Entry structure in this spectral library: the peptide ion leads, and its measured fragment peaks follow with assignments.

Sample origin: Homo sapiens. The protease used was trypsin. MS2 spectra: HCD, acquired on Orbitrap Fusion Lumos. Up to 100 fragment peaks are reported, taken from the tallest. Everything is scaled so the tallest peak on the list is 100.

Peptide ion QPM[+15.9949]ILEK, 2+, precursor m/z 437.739
98.984   4, 101.071   6 = a1, 102.055   10 = imm. E, 110.071   14, 112.087   3
115.086   3, 120.081   13, 127.086   4, 129.102   65 = y1-H2O, 130.086   28 = y1-NH3
136.075   8, 143.118   3, 147.113   51 = y1, 155.081   4, 157.097   3
157.133   34, 169.133   4, 171.076   3, 173.092   3, 173.128   5
175.119   16, 178.242   24, 180.113   3, 181.097   14, 183.113   3
183.149   4, 185.092   3, 185.128   21, 191.081   18, 199.180   3
201.123   3, 207.100   3, 208.108   13 = b2-H2O, 209.092   13 = b2-NH3, 212.139   3
215.139   3, 220.619   3, 233.131   14, 240.134   9, 243.133   3
244.165   5, 256.165   4, 258.144   35 = y2-H2O, 261.126   5, 272.171   3
276.155   30 = y2, 292.128   5, 293.184   13, 303.177   13, 319.172   5
341.710   3 = y6-CH4SO^2, 353.218   3, 356.127   64 = b3-NH3, 373.709   8 = y6^2, 375.988   3
377.218   6, 387.729   4, 388.220   4, 389.239   40 = y3, 390.187   4
396.734   100, 397.226   48, 418.204   5, 419.728   4, 421.221   4
428.706   4, 428.733   94 = precursor-H2O^2, 440.232   4, 441.216   25, 448.214   4
449.758   3, 468.227   11 = b4-H2O, 469.211   16 = b4-NH3, 489.318   3, 490.302   6
502.323   20 = y4, 517.312   9, 531.287   5, 546.278   3, 553.317   4
560.286   3, 581.311   12 = b5-H2O, 582.295   3 = b5-NH3, 585.360   9 = y5-CH4SO, 618.320   7
618.359   4, 619.323   14, 646.355   30, 649.358   13 = y5, 664.365   6 = b6-CH4SO
682.314   4, 682.413   3 = y6-CH4SO, 689.357   12, 690.360   48, 710.353   14 = b6-H2O
728.364   3 = b6, 746.410   4 = y6, 760.395   4, 761.396   21, 779.367   20
Probability: 99%

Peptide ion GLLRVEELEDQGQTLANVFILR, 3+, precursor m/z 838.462
169.061   3, 175.119   14 = y1, 178.241   9, 186.087   6 = internal QG, 187.144   6 = internal TL-CO
191.118   3, 201.123   3 = internal VE-CO, 212.103   4, 213.087   3, 215.139   6 = internal TL
219.113   3, 227.066   5 = internal ED-H2O, 228.134   4, 229.118   3 = internal VE, 243.134   4 = internal EL
244.092   11 = internal DQ, 245.077   3 = internal ED, 269.124   6 = internal GQT-H2O, 270.108   2, 287.135   4 = internal GQT
288.203   15 = y2, 290.150   4, 297.119   3, 301.114   5 = internal DQG, 314.146   2 = internal QGQ
341.218   5, 355.124   4 = internal EDQ-H2O, 358.161   4 = internal VEE, 373.135   3 = internal EDQ, 401.287   14 = y3
412.146   5, 429.172   2 = internal DQGQ, 440.298   6 = b4, 455.771   3 = b8^2, 520.292   6 = b9^2
539.366   5 = b5, 548.355   34 = y4, 577.806   4 = b10^2, 578.845   5 = y10-H2O^2, 641.835   3 = b11^2
647.423   13 = y5, 661.340   3 = b12-H2O^2, 668.408   17 = b6, 670.346   8 = b12^2, 685.380   3
735.904   7, 761.466   46 = y6, 767.385   4, 769.456   2 = a7, 775.893   10 = b14-H2O^2
784.898   9 = b14^2, 797.451   38 = b7, 801.423   4, 815.408   3, 815.477   3 = y7-NH3
818.937   3, 826.785   3, 827.117   5, 832.503   100 = y7, 832.792   5 = precursor-NH3^3
843.471   3, 844.940   6, 878.403   3, 879.405   5, 882.539   4 = a8
888.456   9, 910.534   41 = b8, 931.972   16, 944.494   3, 944.995   9
945.587   58 = y8, 983.514   4 = b18^2, 984.501   3, 988.513   3, 1011.582   6 = a9
1029.611   3 = y9-NH3, 1039.577   52 = b9, 1046.634   70 = y9, 1056.604   3, 1136.591   3 = b10-H2O
1154.603   50 = b10, 1156.682   3 = y10-H2O, 1157.671   4 = y10-NH3, 1174.692   13 = y10, 1175.069   2
1213.703   6 = y11-H2O, 1214.692   9 = y11-NH3, 1231.713   28 = y11, 1282.661   30 = b11, 1311.688   3 = a12
1321.673   3 = b12-H2O, 1339.682   23 = b12, 1342.748   2 = y12-NH3, 1359.772   3 = y12, 1376.673   5
1439.747   3 = a13, 1467.740   10 = b13, 1474.797   3 = y13, 1550.778   3 = b14-H2O, 1568.787   3 = b14
Probability: 99%

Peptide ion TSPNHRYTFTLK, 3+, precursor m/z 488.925
127.087   1, 129.102   20 = y1-H2O, 130.086   10 = y1-NH3, 131.082   2, 136.076   7 = imm. Y
143.081   8, 143.118   1, 145.061   2, 147.113   18 = y1, 161.092   29 = a2
167.081   2 = internal SP-H2O, 169.133   1, 171.076   2 = b2-H2O, 173.092   1, 173.128   1
175.119   5, 178.240   3, 185.092   2 = internal SP, 187.144   4, 189.087   15 = b2
207.113   2, 212.103   2 = internal PN, 242.186   1 = y2-H2O, 260.197   5 = y2, 263.166   10
275.171   3, 331.197   3, 361.245   2 = y3, 383.705   3, 388.256   2
400.985   4, 416.214   2, 418.995   13, 420.228   2, 420.556   4
426.231   36 = y10^3, 449.238   1, 455.242   8 = y11^3, 458.725   2, 468.246   11
476.917   3, 479.774   2, 482.920   4 = precursor-H2O^3, 491.730   1, 495.251   2
500.243   10, 504.276   3, 508.313   1 = y4, 509.248   11, 533.295   7 = y8^2
539.795   2, 543.759   3 = b9-H2O^2, 551.793   2, 552.765   3 = b9^2, 556.785   3
559.322   2, 560.325   2, 563.265   2, 565.790   6, 568.305   2
572.270   2, 574.796   2, 578.336   2, 581.804   2 = y9-NH3^2, 585.278   2
590.317   13 = y9^2, 594.283   4 = b10-H2O^2, 595.309   1, 595.802   1, 603.288   2 = b10^2
616.830   2, 629.343   2, 629.838   6 = y10-H2O^2, 630.332   6 = y10-NH3^2, 638.843   100 = y10^2
640.286   2, 641.289   2, 642.645   2, 661.373   1, 668.392   3
673.846   1 = y11-NH3^2, 675.844   2, 682.359   13 = y11^2, 732.367   3, 740.354   2
766.402   2, 769.373   2 = internal PNHRYT, 781.431   2, 803.439   3, 804.353   2
831.435   3, 847.466   1, 863.347   2, 916.441   3, 973.463   1
999.478   6, 1017.488   4, 1065.583   1 = y8, 1102.577   2, 1130.572   5
Probability: 99%

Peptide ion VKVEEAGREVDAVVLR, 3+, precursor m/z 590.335
143.118   3, 158.092   3 = y1-NH3, 159.076   3, 171.076   3, 173.128   5
175.119   20 = y1, 178.243   5, 183.149   3, 186.087   2, 197.128   6
201.123   4, 215.139   10, 225.098   4, 228.170   11 = b2, 232.140   3
241.082   7, 242.150   3, 243.134   8, 256.165   5, 259.092   7
259.140   3, 265.118   25, 276.166   16, 293.113   25, 303.177   5
326.171   3, 327.239   4 = b3, 336.203   10, 345.188   4, 355.125   3
397.208   3, 404.225   15, 414.234   3, 422.155   17, 422.695   3
423.197   3, 423.235   7, 439.230   16, 517.204   3, 517.309   18
535.239   3, 536.245   4, 551.636   3, 551.971   3, 553.272   30
557.312   17 = y15^3, 557.376   9 = y5, 557.646   19 = y15^3 isotope, 568.287   5, 586.297   4
592.840   8 = y11^2, 628.340   4, 645.367   25, 646.246   6, 657.361   12 = y12^2
664.303   7, 666.291   3, 672.402   2 = y6, 682.314   45, 699.826   6
715.341   14, 721.882   38 = y13^2, 733.363   3, 745.314   4, 746.317   4
758.451   17, 762.908   3 = y14-NH3^2, 766.362   4, 767.363   4, 771.417   100 = y14^2
793.346   10, 795.336   4, 811.357   34, 811.434   3, 812.360   37
816.388   4, 817.390   4, 826.372   5, 827.374   5, 835.464   7 = y15^2
844.382   40, 845.385   49, 866.404   3, 869.483   3 = b8, 887.493   33
916.396   3, 923.452   3, 924.441   5, 925.443   7, 937.488   3
940.458   3, 957.466   9, 958.469   15, 980.446   3, 985.457   4
994.488   3, 1016.535   6, 1051.574   3, 1086.507   3, 1087.511   7
Probability: 99%